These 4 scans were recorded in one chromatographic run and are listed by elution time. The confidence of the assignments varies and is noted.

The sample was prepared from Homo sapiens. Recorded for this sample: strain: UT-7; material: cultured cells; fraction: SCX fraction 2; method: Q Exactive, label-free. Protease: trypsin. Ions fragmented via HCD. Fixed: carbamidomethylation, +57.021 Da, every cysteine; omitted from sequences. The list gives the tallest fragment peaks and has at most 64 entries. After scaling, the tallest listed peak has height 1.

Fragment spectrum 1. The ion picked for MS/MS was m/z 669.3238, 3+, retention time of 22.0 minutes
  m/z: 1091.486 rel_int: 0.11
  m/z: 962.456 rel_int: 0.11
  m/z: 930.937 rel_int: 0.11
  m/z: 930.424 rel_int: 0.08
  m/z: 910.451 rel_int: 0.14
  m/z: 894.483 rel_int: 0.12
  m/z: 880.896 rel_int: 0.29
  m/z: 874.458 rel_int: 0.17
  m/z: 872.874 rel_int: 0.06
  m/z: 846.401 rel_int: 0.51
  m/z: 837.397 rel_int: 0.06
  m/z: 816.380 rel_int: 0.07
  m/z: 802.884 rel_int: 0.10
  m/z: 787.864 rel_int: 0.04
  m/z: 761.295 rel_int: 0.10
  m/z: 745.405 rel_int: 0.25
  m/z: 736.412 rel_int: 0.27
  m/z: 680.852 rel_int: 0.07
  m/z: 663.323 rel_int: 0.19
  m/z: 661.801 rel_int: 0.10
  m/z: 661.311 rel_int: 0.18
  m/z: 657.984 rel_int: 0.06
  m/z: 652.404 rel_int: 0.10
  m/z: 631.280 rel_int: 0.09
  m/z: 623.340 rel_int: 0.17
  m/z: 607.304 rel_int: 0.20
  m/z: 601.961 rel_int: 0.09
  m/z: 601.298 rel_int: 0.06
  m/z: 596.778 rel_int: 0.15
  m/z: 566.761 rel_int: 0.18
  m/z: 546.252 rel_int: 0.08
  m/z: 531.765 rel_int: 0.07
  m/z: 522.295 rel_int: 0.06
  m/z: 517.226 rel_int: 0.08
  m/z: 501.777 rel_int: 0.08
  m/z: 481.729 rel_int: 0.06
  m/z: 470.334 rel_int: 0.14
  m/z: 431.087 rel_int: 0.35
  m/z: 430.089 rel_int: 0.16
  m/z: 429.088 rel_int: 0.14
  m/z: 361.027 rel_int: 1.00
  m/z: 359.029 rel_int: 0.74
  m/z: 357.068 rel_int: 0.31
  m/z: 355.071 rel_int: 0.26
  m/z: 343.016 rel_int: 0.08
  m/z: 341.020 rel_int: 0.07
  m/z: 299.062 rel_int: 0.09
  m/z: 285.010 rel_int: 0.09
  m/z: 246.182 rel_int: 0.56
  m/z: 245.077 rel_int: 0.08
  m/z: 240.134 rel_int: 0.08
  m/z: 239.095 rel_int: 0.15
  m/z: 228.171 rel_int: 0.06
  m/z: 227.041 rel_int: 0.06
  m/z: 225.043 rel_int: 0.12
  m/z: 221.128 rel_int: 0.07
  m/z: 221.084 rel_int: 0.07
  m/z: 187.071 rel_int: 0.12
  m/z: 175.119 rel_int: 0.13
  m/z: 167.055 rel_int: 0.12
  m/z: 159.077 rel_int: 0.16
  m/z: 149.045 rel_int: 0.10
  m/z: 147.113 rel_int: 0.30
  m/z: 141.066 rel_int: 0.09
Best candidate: GEKSDEDKDKEGEALEVK, probability 99%
Molecular formula: C82H136N22O36; Neutral mass: 2004.950 Da
Ion assignments: 246.182 (y2), 846.401 (y15²⁺), 147.113 (y1), 880.896 (b16²⁺), 745.405 (y7), 607.304 (y16³⁺), 663.323 (parent-H2O³⁺), 566.761 (b10²⁺), 874.458 (y8), 623.340 (y11²⁺), 159.077 (a2), 910.451 (y16²⁺), 187.071 (b2), 761.295 (b7), 802.884 (y14²⁺), 631.280 (b11²⁺), 517.226 (b5), 501.777 (y9²⁺), 930.424 (b17²⁺), 816.380 (b15²⁺), 680.852 (y12²⁺), 228.171 (y2-H2O), 837.397 (y15-H2O²⁺)

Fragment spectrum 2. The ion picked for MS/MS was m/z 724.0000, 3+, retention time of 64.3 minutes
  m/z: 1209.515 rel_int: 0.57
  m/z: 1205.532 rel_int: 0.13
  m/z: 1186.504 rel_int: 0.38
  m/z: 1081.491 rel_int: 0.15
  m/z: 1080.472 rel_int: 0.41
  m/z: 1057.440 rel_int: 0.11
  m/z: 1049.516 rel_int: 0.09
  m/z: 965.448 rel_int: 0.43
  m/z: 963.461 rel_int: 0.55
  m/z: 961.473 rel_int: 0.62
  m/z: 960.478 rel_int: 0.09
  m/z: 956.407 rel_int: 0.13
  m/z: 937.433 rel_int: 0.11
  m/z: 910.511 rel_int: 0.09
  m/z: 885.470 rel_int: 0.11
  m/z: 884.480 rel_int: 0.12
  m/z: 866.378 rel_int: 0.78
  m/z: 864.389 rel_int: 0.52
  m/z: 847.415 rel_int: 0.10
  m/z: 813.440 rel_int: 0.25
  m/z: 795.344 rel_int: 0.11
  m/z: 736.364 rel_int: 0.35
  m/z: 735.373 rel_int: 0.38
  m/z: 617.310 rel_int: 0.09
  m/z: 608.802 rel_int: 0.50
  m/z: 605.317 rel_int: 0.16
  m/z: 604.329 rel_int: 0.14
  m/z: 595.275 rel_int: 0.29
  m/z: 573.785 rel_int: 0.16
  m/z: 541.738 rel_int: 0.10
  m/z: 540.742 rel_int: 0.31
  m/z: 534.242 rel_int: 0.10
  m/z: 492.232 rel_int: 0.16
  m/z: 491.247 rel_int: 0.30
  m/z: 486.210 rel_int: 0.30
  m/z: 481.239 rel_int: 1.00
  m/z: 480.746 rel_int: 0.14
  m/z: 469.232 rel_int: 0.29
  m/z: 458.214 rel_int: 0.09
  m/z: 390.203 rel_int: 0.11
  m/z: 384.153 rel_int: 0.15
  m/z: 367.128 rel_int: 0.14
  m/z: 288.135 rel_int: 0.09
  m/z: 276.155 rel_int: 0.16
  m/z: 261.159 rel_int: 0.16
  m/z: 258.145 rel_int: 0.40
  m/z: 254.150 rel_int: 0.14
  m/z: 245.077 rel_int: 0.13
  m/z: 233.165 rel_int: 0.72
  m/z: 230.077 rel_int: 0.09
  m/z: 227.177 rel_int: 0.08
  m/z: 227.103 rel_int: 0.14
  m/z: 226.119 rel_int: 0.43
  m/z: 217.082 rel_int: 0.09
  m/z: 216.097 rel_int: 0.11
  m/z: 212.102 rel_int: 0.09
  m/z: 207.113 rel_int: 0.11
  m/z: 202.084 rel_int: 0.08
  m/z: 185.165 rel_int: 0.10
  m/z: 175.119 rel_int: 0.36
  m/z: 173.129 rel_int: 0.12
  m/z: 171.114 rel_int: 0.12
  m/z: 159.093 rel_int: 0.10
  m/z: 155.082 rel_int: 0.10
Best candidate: YGQHPPDAVDEPQ[+0.9840]MLTNEK, probability 80%; else YGQHPPDAVDEPQMLTN[+0.9840]EK, probability 15%
Localization is not certain.
Neutral mass: 2168.978 Da
Ion assignments, assuming the first: 481.239 (y8²⁺), 866.378 (b8), 961.473 (y8), 1209.515 (b11), 965.448 (b9), 1080.472 (b10), 258.145 (y2-H2O), 735.373 (y6), 540.742 (b10²⁺), 491.247 (y4), 486.210 (b4), 595.275 (int(PPDAVD)), 276.155 (y2), 604.329 (y5), 227.103 (int(EP)), 1205.532 (y10), 245.077 (int(DE)), 171.114 (int(AV)), 795.344 (b7), 216.097 (int(TN)), 390.203 (y3), 458.214 (a4), 217.082 (int(DE-CO))

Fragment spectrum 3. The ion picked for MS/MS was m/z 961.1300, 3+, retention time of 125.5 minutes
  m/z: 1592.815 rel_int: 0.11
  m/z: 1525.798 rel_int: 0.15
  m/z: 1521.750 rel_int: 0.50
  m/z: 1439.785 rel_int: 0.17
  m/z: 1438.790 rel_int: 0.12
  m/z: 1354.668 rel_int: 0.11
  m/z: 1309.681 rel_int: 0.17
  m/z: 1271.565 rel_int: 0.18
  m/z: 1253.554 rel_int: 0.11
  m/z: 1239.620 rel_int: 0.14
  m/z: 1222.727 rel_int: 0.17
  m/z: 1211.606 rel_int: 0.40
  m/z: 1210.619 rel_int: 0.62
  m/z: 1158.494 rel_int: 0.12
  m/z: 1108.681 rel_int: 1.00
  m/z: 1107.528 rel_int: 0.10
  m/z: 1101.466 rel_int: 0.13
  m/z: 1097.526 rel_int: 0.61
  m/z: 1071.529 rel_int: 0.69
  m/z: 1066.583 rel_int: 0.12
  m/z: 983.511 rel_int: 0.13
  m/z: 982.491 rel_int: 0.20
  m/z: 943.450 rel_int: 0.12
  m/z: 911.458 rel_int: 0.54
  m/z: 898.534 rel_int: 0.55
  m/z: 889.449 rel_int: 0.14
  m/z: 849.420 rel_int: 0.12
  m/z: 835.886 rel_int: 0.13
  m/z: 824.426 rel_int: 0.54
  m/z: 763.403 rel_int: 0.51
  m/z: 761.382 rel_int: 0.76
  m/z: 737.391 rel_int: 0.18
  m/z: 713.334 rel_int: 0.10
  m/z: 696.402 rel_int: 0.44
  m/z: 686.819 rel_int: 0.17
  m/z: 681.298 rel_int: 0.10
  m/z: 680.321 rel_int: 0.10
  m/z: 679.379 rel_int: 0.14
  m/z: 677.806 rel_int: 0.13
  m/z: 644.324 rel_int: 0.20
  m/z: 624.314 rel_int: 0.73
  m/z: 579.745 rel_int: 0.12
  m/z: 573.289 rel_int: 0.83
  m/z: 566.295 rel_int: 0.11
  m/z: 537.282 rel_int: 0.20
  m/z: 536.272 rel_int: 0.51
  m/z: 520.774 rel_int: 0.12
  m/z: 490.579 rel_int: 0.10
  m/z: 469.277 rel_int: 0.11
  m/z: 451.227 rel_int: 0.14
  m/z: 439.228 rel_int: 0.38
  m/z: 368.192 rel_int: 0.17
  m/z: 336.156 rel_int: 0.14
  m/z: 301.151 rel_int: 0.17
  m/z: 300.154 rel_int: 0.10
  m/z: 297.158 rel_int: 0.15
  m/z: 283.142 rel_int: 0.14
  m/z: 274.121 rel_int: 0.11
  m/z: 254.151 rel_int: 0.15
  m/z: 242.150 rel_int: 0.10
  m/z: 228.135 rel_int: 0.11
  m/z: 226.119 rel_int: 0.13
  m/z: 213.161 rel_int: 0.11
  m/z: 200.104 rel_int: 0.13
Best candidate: VLSGQDDEEQGLTAQVLDASSLSFNTR isolated at M+1, probability 70%; else VLSGQDDEEQGLTAQ[+0.9840]VLDASSLSFNTR, probability 20%
Deamidation and a 13C precursor both add about 1 Da.
Neutral mass: 2880.368 Da (M+1 peak)
Ion assignments, assuming the first: 624.314 (y5), 1210.619 (y11), 1097.526 (y10), 824.426 (y7), 911.458 (y8), 982.491 (y9), 537.282 (y4), 1271.565 (b12), 737.391 (y6), 301.151 (int(TAQ)), 1309.681 (y12), 283.142 (int(TAQ-H2O)), 1101.466 (b10), 1158.494 (b11), 1253.554 (b12-H2O), 1592.815 (y15-NH3), 213.161 (b2), 300.154 (int(LDA))

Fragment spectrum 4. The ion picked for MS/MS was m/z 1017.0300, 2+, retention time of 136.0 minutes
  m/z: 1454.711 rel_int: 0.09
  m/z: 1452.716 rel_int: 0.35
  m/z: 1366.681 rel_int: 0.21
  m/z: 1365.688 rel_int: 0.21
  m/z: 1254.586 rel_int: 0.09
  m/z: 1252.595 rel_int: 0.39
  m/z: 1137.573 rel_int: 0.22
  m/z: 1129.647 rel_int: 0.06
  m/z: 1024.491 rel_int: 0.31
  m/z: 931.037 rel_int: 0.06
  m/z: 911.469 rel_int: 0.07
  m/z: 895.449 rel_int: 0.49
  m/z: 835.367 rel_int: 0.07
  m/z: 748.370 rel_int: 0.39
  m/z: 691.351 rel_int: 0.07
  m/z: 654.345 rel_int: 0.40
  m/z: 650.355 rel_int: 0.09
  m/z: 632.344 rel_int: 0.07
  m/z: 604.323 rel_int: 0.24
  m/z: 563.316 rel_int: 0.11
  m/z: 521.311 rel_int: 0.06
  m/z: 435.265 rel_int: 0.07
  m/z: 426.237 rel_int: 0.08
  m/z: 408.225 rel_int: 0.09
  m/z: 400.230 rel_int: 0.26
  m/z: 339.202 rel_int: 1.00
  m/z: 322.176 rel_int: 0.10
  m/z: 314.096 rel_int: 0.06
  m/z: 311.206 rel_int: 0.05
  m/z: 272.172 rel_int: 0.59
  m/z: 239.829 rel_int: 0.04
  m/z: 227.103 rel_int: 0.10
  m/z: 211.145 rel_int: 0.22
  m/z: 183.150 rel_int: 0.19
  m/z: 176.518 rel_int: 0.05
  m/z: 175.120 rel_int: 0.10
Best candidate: QIPLQSLDLEFGSGFQPR isolated at M+1, probability 90%
Molecular formula: C92H142N24O28; Neutral mass: 2032.045 Da (M+1 peak)
Ion assignments: 339.202 (b3), 272.172 (y2), 895.449 (y8), 654.345 (int(PLQSLD)), 748.370 (y7), 1252.595 (y11), 1452.716 (y13), 1024.491 (y9), 400.230 (y3), 604.323 (y5), 211.145 (int(IP)), 1137.573 (y10), 1366.681 (y12 M+1), 1365.688 (y12), 183.150 (int(IP-CO)), 563.316 (b5-NH3), 322.176 (b3-NH3), 175.120 (y1), 650.355 (b6-NH3), 426.237 (int(PLQS)), 435.265 (b4-NH3), 691.351 (y6), 311.206 (a3)